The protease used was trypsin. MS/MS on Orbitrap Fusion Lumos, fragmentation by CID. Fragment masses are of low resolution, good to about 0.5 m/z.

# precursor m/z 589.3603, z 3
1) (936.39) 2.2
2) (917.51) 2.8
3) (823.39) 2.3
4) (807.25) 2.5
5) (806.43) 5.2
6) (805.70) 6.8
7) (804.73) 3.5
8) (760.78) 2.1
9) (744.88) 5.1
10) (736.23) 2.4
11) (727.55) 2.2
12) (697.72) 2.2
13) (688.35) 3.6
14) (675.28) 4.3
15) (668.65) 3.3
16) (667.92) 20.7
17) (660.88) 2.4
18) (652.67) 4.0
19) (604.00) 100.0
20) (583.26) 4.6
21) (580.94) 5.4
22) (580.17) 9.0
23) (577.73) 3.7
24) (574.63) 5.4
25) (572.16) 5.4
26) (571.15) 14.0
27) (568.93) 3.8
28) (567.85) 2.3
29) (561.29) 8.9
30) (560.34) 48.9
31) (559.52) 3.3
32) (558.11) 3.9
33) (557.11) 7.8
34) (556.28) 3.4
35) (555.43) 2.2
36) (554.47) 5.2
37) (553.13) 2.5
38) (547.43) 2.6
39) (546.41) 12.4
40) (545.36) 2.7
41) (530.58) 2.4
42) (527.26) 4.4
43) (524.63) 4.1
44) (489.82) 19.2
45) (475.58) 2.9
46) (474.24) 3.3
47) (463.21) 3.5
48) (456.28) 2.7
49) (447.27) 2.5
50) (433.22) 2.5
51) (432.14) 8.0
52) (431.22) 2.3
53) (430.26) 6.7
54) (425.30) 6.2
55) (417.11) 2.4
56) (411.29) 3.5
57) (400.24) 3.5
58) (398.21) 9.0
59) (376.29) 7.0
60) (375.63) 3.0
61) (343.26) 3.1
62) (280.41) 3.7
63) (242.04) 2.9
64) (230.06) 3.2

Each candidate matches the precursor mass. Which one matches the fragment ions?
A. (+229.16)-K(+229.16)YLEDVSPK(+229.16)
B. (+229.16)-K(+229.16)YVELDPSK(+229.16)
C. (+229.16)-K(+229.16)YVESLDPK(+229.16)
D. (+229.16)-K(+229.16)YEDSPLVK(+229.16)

It is B, (+229.16)-K(+229.16)YVELDPSK(+229.16).

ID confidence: 99%
Matched peaks:
376.29 → y1
463.21 → y2
560.34 → y3
675.28 → y4
917.51 → y6
489.82 → b4(2+)
546.41 → b5(2+)
604.00 → b6(2+)
561.29 → y3+i